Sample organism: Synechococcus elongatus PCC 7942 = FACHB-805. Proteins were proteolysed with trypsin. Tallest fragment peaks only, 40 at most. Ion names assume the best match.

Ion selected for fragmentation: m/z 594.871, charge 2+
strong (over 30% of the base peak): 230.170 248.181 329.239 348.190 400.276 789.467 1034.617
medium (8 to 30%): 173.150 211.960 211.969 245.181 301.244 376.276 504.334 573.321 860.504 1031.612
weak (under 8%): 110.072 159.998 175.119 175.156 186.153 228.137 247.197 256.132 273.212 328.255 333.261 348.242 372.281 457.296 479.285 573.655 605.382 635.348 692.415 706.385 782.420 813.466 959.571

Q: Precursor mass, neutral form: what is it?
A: 1187.727 Da, found by subtracting 1.00728 from the m/z and multiplying the difference by 2.

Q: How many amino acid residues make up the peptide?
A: 7 residues.

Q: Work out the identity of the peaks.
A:
ion	m/z
intact tag	230.170
a1	301.244
b1	329.239
a2	372.281
y1	376.276
b2	400.276
y2	504.334
y3	605.382
y4	692.415
y5	789.467
b6	813.466
y6	860.504

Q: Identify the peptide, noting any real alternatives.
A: [TMT6plex]-VAPSTQK[TMT6plex]
Match confidence: 0.99